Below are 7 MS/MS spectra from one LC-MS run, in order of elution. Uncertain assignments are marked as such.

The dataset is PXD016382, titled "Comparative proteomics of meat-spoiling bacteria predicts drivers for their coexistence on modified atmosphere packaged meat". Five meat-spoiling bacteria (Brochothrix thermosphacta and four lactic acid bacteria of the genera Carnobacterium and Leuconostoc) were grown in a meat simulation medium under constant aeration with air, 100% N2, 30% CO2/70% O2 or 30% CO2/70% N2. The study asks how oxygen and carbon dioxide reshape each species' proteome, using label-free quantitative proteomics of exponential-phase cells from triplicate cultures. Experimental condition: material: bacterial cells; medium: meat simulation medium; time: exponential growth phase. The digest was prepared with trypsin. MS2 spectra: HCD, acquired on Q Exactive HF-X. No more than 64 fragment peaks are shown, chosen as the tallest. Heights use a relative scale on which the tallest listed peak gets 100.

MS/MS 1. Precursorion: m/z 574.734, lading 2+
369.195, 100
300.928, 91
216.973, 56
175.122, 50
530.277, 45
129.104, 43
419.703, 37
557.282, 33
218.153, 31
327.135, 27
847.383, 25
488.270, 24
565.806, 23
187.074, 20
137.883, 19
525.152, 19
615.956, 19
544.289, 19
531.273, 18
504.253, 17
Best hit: none found

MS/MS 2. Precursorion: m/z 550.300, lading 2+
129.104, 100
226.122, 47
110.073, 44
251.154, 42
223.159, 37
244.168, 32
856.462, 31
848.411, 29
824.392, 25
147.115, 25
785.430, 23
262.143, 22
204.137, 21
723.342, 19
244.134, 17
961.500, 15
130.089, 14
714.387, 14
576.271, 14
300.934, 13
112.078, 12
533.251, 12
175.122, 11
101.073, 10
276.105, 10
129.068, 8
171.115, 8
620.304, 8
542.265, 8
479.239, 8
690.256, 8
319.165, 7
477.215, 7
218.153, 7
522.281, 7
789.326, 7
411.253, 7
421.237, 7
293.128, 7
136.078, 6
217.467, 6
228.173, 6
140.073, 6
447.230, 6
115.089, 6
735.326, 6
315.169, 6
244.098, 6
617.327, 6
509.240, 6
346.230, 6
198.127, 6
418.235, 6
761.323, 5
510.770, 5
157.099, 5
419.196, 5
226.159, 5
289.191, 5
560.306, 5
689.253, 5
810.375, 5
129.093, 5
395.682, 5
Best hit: not identified

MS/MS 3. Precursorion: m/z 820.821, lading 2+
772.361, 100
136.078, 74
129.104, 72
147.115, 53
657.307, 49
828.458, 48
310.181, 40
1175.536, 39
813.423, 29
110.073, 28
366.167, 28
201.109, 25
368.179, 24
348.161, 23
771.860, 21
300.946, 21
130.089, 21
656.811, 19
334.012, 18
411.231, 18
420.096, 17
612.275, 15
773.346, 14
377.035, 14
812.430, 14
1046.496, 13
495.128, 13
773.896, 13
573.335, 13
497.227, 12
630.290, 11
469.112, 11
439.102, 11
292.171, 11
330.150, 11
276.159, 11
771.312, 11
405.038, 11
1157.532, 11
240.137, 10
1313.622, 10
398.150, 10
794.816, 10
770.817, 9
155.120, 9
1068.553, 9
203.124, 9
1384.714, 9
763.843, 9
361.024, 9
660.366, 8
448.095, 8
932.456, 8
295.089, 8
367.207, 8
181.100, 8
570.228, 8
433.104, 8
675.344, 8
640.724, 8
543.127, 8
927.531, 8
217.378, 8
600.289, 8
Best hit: no confident match

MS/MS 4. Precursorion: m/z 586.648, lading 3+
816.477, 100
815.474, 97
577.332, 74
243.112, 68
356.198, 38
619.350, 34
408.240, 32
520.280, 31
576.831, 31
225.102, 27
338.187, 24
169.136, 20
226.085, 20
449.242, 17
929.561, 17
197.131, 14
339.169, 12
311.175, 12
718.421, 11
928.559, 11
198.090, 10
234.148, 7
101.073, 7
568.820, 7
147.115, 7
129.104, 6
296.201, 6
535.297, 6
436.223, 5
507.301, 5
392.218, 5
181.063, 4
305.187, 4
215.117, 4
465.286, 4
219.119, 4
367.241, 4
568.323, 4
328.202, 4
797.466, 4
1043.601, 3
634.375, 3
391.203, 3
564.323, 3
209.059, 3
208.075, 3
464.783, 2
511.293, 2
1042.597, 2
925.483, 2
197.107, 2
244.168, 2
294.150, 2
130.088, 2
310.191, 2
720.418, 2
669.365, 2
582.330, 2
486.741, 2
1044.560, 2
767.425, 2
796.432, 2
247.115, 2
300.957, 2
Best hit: no reliable match

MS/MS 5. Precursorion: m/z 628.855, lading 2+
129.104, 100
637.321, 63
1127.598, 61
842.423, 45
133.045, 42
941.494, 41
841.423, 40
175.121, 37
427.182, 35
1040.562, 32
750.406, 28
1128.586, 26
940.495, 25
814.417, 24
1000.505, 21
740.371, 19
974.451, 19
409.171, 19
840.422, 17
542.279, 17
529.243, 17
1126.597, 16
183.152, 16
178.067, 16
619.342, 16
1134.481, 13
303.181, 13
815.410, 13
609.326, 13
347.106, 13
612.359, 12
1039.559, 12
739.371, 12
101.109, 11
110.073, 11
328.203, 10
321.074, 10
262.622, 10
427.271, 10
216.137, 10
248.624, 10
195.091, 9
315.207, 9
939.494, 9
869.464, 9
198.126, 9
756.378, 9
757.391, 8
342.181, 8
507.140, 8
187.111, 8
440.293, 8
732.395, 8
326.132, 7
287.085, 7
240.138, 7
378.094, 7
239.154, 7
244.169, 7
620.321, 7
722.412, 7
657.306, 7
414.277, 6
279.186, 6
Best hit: unassigned

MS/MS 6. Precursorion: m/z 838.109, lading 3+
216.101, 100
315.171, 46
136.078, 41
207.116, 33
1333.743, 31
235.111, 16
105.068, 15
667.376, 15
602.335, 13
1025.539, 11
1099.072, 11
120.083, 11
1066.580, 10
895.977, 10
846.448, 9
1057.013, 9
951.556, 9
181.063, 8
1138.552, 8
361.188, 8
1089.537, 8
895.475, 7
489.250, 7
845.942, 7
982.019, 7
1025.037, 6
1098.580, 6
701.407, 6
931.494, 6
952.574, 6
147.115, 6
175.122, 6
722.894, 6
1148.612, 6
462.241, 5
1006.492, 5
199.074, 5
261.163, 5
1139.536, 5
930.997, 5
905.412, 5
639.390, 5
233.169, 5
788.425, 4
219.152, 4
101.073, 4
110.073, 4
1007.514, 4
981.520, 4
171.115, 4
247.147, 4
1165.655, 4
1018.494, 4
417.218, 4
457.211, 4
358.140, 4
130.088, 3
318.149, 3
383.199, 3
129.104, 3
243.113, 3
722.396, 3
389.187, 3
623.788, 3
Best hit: not identified

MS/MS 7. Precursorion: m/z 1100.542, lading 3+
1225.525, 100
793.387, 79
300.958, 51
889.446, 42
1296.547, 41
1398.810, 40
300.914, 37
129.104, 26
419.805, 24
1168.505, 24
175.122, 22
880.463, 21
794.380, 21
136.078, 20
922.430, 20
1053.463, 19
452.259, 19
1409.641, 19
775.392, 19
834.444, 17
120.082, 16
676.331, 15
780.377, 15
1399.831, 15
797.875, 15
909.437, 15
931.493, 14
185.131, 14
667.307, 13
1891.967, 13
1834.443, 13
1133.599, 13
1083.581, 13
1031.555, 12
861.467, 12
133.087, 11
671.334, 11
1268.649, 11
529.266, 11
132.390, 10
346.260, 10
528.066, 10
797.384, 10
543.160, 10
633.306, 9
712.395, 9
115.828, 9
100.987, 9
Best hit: DDKVAFVGNDSSSSALLAILAGDMEPDEGTFK
Conf.: strong, 90%
Close rivals: none in contention
Share of listed intensity explained: 47%; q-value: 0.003; Protein's organism: Brochothrix thermosphacta; Stretches of unproven order: D1-A5, G8-S14, A15-L16, L17-A18, P26-E28, G29-K32
Ion assignments: imm(F) (120.082), y1-H2O (129.104), internal AL (185.131), y4 (452.259), b5 (529.266), b6 (676.331), b7 (775.392), y7 (793.387), b16++ (797.384), b18++ (889.446), y8 (922.430), y9 (1053.463), y10 (1168.505), y11 (1225.525), y12 (1296.547), b14 (1409.641)